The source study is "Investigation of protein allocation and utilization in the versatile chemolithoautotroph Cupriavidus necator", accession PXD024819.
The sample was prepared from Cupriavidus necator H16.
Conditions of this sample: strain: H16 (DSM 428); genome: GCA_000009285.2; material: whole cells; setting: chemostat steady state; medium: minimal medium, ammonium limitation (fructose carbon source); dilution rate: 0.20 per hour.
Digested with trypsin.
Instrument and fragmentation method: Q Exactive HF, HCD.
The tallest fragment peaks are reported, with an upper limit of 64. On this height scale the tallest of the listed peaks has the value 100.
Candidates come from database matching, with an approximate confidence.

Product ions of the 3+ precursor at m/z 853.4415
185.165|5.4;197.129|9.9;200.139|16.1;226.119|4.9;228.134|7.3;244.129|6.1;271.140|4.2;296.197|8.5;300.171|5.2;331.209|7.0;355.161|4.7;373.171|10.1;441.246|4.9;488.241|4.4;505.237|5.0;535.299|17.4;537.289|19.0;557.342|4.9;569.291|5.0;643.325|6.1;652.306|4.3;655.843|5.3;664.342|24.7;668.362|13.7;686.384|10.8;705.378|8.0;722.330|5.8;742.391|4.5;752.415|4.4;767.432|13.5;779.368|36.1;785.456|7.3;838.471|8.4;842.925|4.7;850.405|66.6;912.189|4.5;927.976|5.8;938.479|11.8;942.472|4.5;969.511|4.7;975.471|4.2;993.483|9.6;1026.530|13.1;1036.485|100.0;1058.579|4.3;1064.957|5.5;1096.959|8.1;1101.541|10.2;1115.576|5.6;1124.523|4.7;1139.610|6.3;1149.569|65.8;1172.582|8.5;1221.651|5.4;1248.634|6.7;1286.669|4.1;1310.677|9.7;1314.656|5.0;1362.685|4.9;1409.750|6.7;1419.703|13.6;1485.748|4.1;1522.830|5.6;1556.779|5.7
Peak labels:
197.13: internal PV
226.12: b2-H2O
228.13: internal GIG
244.13: b2
271.14: internal GNV
296.20: internal PVV
300.17: internal LW
331.21: y3
355.16: b3-H2O
373.17: b3
535.30: y5
569.29: b5
655.84: b13²⁺
664.34: y6
668.36: b6
705.38: b14²⁺
767.43: b7
779.37: y7
838.47: b8
850.41: y8
969.51: b9
1026.53: b10
1036.49: y9
1139.61: b11
1149.57: y10
1248.63: y11
1310.68: b13
1362.69: y12
1409.75: b14
1419.70: y13
1522.83: b15
Top candidate: DKEPVVVAMGIGNVLWADEGFGVR
Conf.: 0.99
PTMs: none
Matched intensity: 70%
Backbone bonds with an ion: 18 of 23
Species: Cupriavidus necator
Stretches of unproven order: D1-K2, P4-V5, G20-F21, G22-R24
Probably mixed in: RSSLIEVSEGGAQMLGQIAAELAYGEGLQAHAR/4 at m/z 853.94, with b5 557.34, b6 686.38, y7 752.42, b7 785.46, y9 938.48, y10 1101.54, b11 1115.58, y11 1172.58, y14 1485.75, y15 1556.78